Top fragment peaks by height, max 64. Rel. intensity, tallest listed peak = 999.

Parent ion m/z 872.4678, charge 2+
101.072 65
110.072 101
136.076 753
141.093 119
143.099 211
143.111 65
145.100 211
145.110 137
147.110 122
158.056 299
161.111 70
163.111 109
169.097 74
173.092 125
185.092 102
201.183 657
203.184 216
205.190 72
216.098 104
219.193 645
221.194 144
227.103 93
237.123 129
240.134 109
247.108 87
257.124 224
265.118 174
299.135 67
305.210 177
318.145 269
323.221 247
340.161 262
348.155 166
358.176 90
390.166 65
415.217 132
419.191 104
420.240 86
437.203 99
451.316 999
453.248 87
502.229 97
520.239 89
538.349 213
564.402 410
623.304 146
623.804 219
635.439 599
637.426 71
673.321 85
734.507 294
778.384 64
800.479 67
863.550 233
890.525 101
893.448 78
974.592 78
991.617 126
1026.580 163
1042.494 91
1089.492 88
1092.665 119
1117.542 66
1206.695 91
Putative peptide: ATYTTNTQEVALK[+304.2054], probability 99%
Modified residues: an iTRAQ 8-plex tag on K13
Chemical formula: C69[13C]7H126N19[15N]O26
Calculated mass: 1742.9357 Da
Share of listed intensity explained: 39%
Bond coverage: 10 of 12
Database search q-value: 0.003
From protein: Putative basement membrane-specific heparan sulfate proteoglycan core protein isoform X11 (C7M84_005268, A0A3R7SUV3)
Protein positions: 168-180
Species: Penaeus vannamei
Precursor neutral mass: 1742.921 Da
Stretches of unproven order: A1-T2, Y3-T4
Assignments: {"imm Q": 101.072, "imm Y": 136.076, "b2": 173.092, "cleaved tag": 305.210, "b3-H2O": 318.145, "b4-H2O": 419.191, "b4": 437.203, "y1": 451.316, "b5-H2O": 520.239, "y2": 564.402, "y3": 635.439, "y4": 734.507, "y5": 863.550, "y6": 991.617, "y7": 1092.665, "y8": 1206.695}

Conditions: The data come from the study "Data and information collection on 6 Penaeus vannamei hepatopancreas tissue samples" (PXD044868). The specimen is from Penaeus vannamei. Recorded for this sample: material: hepatopancreas; treatment: white spot syndrome virus infection; time: 12 h post infection. Enzymatic digestion was performed using trypsin. MS used: Q Exactive HF.